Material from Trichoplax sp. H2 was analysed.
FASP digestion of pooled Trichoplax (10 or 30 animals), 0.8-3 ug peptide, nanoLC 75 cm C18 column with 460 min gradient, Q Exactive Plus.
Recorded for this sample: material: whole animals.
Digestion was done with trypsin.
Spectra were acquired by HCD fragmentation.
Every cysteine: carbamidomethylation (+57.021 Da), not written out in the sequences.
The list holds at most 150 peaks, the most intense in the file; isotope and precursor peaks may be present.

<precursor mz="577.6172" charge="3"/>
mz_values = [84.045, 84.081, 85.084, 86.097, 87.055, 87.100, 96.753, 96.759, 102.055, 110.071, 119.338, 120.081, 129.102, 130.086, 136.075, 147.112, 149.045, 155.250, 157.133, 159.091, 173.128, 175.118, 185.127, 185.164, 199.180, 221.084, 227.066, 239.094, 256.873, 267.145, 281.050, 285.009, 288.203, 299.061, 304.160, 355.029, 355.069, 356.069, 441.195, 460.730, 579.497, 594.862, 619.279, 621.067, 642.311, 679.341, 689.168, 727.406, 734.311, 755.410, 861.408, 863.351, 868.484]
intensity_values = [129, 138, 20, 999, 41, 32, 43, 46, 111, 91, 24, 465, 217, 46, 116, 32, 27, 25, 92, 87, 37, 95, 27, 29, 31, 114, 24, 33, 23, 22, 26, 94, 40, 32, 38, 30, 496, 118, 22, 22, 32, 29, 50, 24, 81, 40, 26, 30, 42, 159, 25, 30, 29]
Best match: NLREELLEDWEER
Confidence in the match: 0.99
Molecular formula: C74H115N21O27
Calculated monoisotopic mass: 1729.8271 Da
Error: +1.5 ppm
Share of listed intensity explained: 41%
Bonds covered: 7 of 12
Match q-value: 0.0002
From protein: SH3 domain-containing protein (TRIADDRAFT_59818, B3S6I6)
Protein positions: 457-469
Neutral mass: 1729.830 Da
Explained peaks: 84.045 -> immonium E-H2O | 86.097 -> immonium L/I | 87.055 -> a1 | 87.100 -> immonium L/I isotope | 102.055 -> immonium E | 159.091 -> immonium W | 175.118 -> y1 | 304.160 -> y2 | 619.279 -> y4 | 642.311 -> b5 | 727.406 -> a6 | 734.311 -> y5 | 755.410 -> b6 | 863.351 -> y6 | 868.484 -> b7